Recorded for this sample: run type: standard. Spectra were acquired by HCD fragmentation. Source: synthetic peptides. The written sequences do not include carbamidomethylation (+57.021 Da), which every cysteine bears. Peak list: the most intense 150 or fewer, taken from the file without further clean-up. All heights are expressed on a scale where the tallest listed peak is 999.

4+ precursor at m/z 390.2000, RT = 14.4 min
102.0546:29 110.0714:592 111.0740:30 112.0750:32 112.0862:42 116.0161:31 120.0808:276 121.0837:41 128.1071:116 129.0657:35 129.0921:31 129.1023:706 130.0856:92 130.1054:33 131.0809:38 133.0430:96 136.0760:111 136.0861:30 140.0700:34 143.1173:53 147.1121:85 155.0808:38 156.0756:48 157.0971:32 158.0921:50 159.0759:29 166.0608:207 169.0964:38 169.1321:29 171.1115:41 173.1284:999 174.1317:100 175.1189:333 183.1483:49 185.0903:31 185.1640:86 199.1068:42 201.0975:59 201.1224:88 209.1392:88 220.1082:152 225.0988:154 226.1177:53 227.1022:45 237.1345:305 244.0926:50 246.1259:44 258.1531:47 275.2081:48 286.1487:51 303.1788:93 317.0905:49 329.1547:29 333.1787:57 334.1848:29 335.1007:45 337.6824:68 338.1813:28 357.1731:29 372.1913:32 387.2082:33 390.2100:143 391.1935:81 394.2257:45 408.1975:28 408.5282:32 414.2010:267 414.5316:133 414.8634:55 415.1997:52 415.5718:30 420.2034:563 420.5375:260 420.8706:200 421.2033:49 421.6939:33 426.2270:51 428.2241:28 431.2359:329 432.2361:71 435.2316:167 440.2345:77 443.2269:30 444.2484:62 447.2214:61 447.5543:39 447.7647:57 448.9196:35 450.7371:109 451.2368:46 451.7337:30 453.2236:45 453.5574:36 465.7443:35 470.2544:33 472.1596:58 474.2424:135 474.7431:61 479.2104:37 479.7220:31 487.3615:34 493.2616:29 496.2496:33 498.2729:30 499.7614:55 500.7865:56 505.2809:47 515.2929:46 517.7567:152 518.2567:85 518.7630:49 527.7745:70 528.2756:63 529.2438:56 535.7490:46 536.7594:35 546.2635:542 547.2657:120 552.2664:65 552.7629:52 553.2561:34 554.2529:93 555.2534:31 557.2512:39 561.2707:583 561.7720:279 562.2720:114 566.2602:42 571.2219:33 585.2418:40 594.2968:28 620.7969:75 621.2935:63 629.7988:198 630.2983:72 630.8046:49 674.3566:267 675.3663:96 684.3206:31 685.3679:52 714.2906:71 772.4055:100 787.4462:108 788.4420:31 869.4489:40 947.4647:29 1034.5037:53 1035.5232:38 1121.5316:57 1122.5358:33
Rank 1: SIVHSSCLKDQQR
Match probability: 99%
PTMs: only the fixed ones; Calculated mass: 1556.7729 Da; Mass error: -1.3 ppm; Explained intensity: 57%; Order taken from the database: S1-I2
Fragment assignments: 110.07 = imm H | 111.07 = imm H isotope | 112.09 = imm R-NH3 | 133.04 = imm C(cam) | 158.09 = y1-NH3 | 173.13 = a2 | 174.13 = a2 isotope | 175.12 = y1 | 201.12 = b2 | 209.14 = internal-VH-CO | 225.10 = internal-HS | 237.13 = internal-VH | 244.09 = internal-DQ | 286.15 = y2-NH3 | 303.18 = y2 | 317.09 = internal-SSC-H2O | 335.10 = internal-SSC | 337.68 = y5++ | 338.18 = y5++ isotope | 394.23 = y6++ | 420.20 = y10+++ | 420.54 = y10+++ isotope | 420.87 = y10+++ 2nd isotope | 421.20 = y10+++ 3rd isotope | 431.24 = y3 | 432.24 = y3 isotope | 453.22 = y11+++ | 453.56 = y11+++ isotope | 472.16 = internal-HSSC | 474.24 = y7++ | 474.74 = y7++ isotope | 517.76 = y8++ | 518.26 = y8++ isotope | 518.76 = y8++ 2nd isotope | 546.26 = y4 | 547.27 = y4 isotope | 552.27 = y9-H2O++ | 552.76 = y9-H2O++ isotope | 561.27 = y9++ | 561.77 = y9++ isotope | 562.27 = y9++ 2nd isotope | 620.80 = y10-H2O++ | 621.29 = y10-H2O++ isotope | 629.80 = y10++ | 630.30 = y10++ isotope | 630.80 = y10++ 2nd isotope | 674.36 = y5 | 675.37 = y5 isotope | 787.45 = y6 | 947.46 = y7 | 1034.50 = y8 | 1121.53 = y9 | 1122.54 = y9 isotope